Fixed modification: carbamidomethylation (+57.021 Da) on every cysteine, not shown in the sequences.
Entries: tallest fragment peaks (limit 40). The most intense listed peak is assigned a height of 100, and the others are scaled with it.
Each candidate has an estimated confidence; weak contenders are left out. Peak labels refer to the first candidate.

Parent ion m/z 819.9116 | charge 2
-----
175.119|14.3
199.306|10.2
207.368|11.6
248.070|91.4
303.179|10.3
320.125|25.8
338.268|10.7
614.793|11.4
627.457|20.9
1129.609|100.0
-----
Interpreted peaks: {"175.119": "y1", "627.457": "y5", "1129.609": "y10", "248.070": "b2"}
Sequence: SCYVGDNTDLIILR, fairly high
Calculated monoisotopic mass: 1637.8083 Da
Error: +0.2 ppm
Intensity explained: 74%
Bond coverage: 4 of 13
Protein: Adenylosuccinate lyase (ADSL, P30566)
Taxon: Homo sapiens
Precursor neutral mass: 1637.809 Da
Specificity: one end was not made by the enzyme
Residues whose order the peaks leave open: S1-C2, Y3-V4, G5-D9

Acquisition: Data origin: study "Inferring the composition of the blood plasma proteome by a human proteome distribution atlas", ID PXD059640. Sample organism: Homo sapiens. Peptides were produced with trypsin as the protease. Precursors were fragmented using HCD; instrument: Q Exactive.